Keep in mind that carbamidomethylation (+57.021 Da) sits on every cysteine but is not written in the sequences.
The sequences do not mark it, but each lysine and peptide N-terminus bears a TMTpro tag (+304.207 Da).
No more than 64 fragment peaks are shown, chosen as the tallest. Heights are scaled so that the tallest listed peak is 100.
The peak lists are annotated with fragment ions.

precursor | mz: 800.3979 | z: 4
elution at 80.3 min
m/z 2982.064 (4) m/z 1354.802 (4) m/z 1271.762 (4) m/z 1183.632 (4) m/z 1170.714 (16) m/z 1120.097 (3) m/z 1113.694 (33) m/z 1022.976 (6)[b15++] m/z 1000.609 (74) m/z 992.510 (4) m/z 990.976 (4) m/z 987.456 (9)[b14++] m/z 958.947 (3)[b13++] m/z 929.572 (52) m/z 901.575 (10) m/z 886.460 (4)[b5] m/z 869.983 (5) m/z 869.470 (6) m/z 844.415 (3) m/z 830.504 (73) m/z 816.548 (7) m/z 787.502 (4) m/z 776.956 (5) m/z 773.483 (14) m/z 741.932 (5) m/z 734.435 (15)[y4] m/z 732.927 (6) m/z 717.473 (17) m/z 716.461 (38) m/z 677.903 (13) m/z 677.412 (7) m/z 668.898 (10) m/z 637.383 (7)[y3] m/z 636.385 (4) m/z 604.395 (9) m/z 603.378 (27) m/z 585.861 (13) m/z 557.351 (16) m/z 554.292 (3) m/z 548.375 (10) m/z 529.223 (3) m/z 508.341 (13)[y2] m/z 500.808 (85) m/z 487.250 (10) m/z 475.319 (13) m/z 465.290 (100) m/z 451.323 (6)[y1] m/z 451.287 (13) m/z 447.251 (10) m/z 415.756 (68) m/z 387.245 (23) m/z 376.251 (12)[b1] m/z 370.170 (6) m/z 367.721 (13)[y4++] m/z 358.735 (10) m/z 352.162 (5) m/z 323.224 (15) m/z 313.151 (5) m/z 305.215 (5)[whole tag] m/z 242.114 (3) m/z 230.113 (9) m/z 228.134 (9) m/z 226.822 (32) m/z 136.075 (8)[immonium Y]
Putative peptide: AFYAEYTAYHTM(+15.99)FGAIGYSPEGK
Confidence: strong
Mods: oxidation on M12 | Precursor error: -1.3 ppm | Matched intensity: 10% | Bonds covered: 9 of 22 | Neutral mass: 3197.562 Da | Order taken from the database: F2-E5, Y6-F13, I16-S19

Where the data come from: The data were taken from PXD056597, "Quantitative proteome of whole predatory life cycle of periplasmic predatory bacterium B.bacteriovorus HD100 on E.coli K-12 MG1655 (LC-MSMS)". In terms of species, the sample is from Bdellovibrio bacteriovorus HD100. Sample details: strain: HD100 and K-12 MG1655; material: cell pellet; genotype: wild type; medium: Ca/HEPES buffer. Digested with trypsin. Acquisition instrument: Orbitrap Fusion Lumos.